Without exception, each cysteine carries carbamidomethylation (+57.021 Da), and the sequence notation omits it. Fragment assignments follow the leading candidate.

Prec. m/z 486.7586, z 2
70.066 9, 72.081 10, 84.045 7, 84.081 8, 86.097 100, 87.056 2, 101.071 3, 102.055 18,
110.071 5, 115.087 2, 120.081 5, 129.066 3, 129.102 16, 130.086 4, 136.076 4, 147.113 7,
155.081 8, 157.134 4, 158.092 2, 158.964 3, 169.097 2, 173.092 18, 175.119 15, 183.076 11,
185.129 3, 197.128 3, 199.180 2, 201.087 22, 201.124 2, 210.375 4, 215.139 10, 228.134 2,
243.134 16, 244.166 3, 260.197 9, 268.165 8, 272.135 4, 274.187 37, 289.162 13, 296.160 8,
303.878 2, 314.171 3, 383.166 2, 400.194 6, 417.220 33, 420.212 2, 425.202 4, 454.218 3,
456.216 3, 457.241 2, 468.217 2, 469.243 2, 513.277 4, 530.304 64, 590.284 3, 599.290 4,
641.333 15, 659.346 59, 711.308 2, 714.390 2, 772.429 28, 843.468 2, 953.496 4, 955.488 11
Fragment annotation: imm. E-H2O at 84.045, imm. L/I at 86.097, imm. N at 87.056, imm. Q at 101.071, a1 at 102.055, int(AL-CO) at 157.134, y1-NH3 at 158.092, a2 at 173.092, y1 at 175.119, b2-H2O at 183.076, int(AL) at 185.129, b2 at 201.087, int(LE-CO) at 215.139, int(LE) at 243.134, y2-NH3 at 272.135, y2 at 289.162, b3-H2O at 296.160, b3 at 314.171, y3-NH3 at 400.194, y3 at 417.220, b4-H2O at 425.202, y4-NH3 at 513.277, y4 at 530.304, y5-H2O at 641.333, y5 at 659.346, y6 at 772.429, y7 at 843.468
Possible peptides:
1. EALELQNR [very high]
Molecular formula: C40H69N13O15; Calculated mass: 971.5036 Da; Precursor error: -1.0 ppm; Share of listed intensity explained: 70%; Bonds covered: 7 of 7; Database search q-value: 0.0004; Protein match: Uncharacterized protein (NVIE_005330, A0A060HDC1); Protein positions: 541-548; Taxon: Nitrososphaera viennensis; Order not shown by the fragments: none

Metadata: Sample: Nitrososphaera viennensis EN76. The study characterises the membrane protein complexes of the ammonia-oxidizing archaeon Nitrososphaera viennensis to determine the subunit composition of the ammonia monooxygenase (AMO) complex. Membrane proteins from bioreactor-grown cells were separated by blue native PAGE, and gel bands were analysed by proteomics. The main AMO band was further resolved by SDS-Tricine-PAGE, and an AmoC band was digested with trypsin, chymotrypsin or GluC to distinguish AmoC homologs. Conditions of this sample: strain: EN76; material: membrane fraction; medium: freshwater medium with ammonium chloride and pyruvate; setting: continuous bioreactor culture; extract: n-dodecyl-beta-D-maltoside solubilised membrane proteins, gel bands. Enzyme used for proteolysis: trypsin. Acquired on Q Exactive HF. Fragments with a clear isotope pattern were recalculated as singly charged ions.